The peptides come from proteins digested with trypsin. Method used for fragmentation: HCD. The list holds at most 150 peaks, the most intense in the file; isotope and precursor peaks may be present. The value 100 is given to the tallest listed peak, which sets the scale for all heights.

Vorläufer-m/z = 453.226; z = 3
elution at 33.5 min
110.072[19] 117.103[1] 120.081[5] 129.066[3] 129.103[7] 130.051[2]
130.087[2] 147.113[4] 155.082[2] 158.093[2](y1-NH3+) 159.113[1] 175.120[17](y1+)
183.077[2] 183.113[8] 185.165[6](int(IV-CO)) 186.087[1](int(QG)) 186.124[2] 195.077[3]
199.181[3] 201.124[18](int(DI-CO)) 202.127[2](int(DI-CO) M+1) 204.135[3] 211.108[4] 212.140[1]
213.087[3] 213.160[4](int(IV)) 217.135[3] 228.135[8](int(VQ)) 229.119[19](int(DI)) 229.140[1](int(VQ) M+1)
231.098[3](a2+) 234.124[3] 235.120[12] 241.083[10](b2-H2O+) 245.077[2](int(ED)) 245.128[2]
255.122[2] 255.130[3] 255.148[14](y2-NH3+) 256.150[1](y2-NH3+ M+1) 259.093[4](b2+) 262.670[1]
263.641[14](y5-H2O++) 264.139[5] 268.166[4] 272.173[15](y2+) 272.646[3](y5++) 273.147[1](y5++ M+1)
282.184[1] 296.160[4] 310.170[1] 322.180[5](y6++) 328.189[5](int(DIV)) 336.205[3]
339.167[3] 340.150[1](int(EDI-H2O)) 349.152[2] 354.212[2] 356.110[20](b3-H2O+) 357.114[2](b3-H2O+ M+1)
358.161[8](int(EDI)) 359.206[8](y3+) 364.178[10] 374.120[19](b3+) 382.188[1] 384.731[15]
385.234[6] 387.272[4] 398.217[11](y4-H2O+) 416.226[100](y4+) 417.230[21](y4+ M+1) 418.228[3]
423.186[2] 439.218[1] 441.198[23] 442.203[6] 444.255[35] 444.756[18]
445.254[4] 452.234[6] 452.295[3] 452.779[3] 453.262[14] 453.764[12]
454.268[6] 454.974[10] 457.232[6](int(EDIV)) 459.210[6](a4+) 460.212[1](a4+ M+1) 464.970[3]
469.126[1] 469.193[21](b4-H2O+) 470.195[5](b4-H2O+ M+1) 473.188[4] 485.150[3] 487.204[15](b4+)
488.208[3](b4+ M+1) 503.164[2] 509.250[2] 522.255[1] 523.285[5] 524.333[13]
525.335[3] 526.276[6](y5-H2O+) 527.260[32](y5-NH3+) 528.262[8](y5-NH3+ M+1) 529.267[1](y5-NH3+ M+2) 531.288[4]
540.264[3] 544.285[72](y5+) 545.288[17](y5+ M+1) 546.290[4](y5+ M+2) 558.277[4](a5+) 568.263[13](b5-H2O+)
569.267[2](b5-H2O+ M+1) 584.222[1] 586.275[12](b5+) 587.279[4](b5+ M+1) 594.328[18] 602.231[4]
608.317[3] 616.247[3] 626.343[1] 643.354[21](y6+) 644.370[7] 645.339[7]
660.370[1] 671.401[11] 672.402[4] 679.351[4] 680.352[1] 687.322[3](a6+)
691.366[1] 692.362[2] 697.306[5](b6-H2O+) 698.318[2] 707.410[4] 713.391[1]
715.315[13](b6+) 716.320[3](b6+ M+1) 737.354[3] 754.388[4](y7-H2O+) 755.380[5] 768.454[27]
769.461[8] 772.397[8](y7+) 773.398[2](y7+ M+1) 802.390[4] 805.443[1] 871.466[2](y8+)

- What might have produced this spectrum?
  - EEDIVEVQGSPR	high

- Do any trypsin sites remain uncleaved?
  No missed sites.

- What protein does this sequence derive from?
  Proteoglycan 3 (PRG3, Q9Y2Y8), residues 95 to 106.

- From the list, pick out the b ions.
  b2, b3, b4, b5 and b6.

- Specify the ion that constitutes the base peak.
  The annotation at m/z 416.226 is y4+, which stands for the last 4 residues (GSPR), charge 1+.